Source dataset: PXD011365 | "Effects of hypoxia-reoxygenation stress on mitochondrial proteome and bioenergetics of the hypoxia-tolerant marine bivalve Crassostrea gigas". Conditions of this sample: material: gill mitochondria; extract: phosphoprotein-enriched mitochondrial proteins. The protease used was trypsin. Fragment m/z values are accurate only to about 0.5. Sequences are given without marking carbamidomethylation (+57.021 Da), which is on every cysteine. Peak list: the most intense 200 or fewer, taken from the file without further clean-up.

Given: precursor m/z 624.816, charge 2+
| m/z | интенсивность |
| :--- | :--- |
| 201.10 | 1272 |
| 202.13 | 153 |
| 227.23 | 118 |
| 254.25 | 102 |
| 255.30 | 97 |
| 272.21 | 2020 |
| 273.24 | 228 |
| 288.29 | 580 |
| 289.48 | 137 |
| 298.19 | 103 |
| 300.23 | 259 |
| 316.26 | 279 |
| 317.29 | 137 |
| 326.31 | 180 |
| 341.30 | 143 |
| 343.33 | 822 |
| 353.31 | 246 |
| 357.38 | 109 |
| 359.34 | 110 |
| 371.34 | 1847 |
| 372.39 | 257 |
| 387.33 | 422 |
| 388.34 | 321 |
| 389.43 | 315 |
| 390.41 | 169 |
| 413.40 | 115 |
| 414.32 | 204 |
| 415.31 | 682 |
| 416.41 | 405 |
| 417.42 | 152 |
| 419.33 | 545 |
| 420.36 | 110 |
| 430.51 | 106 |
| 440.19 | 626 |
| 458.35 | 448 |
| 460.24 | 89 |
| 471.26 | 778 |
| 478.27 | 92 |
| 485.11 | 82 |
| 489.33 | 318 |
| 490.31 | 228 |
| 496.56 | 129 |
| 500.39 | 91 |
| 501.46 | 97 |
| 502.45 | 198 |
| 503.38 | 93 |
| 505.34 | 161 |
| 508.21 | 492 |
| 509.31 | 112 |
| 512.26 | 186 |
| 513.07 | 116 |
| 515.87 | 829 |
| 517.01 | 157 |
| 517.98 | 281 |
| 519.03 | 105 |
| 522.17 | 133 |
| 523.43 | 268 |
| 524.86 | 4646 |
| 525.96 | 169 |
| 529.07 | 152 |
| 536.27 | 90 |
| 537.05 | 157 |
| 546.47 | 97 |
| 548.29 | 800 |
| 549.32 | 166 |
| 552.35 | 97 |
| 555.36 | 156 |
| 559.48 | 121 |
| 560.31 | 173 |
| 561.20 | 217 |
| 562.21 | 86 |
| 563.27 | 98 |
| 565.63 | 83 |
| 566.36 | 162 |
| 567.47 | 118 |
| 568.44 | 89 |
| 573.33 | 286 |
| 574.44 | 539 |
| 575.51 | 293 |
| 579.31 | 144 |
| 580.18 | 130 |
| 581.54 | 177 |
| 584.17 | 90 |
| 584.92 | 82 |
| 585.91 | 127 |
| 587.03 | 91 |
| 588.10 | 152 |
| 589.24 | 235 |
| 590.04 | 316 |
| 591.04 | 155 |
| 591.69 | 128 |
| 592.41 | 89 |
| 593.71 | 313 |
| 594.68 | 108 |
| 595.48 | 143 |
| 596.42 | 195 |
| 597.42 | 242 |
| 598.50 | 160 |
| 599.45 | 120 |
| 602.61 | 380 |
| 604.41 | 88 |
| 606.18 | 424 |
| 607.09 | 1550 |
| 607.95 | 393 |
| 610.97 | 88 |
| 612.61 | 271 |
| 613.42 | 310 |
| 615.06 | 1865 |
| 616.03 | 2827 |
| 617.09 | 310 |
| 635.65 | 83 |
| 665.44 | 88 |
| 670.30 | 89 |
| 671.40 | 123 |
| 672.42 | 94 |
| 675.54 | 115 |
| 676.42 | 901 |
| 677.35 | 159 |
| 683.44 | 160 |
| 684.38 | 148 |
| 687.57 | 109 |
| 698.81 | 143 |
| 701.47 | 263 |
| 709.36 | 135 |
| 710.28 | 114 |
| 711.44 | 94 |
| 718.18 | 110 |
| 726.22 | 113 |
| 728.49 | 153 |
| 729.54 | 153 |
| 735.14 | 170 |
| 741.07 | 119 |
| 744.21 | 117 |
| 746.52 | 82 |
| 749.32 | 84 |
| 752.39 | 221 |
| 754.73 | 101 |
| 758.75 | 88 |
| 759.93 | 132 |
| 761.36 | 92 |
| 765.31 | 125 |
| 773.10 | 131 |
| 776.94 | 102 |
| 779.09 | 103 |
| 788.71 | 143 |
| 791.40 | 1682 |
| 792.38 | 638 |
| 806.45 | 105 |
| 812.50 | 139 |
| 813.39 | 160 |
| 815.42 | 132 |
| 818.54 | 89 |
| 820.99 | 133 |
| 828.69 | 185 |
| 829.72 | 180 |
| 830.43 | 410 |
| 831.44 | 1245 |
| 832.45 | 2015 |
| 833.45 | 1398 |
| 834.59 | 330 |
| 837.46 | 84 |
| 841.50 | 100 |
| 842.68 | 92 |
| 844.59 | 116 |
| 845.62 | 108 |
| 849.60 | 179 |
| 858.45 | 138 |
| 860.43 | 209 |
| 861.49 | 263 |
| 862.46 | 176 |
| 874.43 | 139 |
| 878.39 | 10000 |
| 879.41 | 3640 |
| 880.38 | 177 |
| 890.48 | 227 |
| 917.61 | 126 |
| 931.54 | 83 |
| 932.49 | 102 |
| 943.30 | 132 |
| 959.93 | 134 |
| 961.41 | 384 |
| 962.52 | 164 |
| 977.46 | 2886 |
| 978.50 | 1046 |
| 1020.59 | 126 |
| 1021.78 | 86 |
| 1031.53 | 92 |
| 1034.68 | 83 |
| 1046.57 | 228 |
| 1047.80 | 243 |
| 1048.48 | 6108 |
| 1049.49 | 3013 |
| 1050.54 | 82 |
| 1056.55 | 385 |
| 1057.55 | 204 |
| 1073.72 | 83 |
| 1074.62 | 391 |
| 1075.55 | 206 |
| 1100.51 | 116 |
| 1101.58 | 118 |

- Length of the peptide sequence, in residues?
  Peptide length = 11 residues.

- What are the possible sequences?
    TVAVSDQEMLR (prob. 0.99)

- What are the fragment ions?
  b2 = 201.10, b3 = 272.21, y2 = 288.29, a4 = 343.33, b4-H2O = 353.31, b4 = 371.34, b4 isotope = 372.39, y3 = 419.33, y3 isotope = 420.36, b5 = 458.35, y9-H2O^2+ = 515.87, y9^2+ = 524.86, y4 = 548.29, y4 isotope = 549.32, b6 = 573.33, precursor-H2O^2+ = 616.03, y5 = 676.42, y5 isotope = 677.35, b7 = 701.47, y6 = 791.40, y6 isotope = 792.38, b8 = 830.43, y7-H2O = 860.43, y7 = 878.39, y7 isotope = 879.41, b9 = 961.41, b9 isotope = 962.52, y8 = 977.46, y8 isotope = 978.50, y9 = 1048.48, y9 isotope = 1049.49, b10-H2O = 1056.55, b10 = 1074.62, b10 isotope = 1075.55

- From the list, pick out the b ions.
  b2, b3, b4, b5, b6, b7, b8, b9 and b10.

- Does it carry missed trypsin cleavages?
  None.

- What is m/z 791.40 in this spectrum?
  Ion: y6. m/z: 791.40. Corresponds to the last 6 residues (DQEMLR), charge 1+.

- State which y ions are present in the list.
  y2, y3, y4, y5, y6, y7, y8 and y9.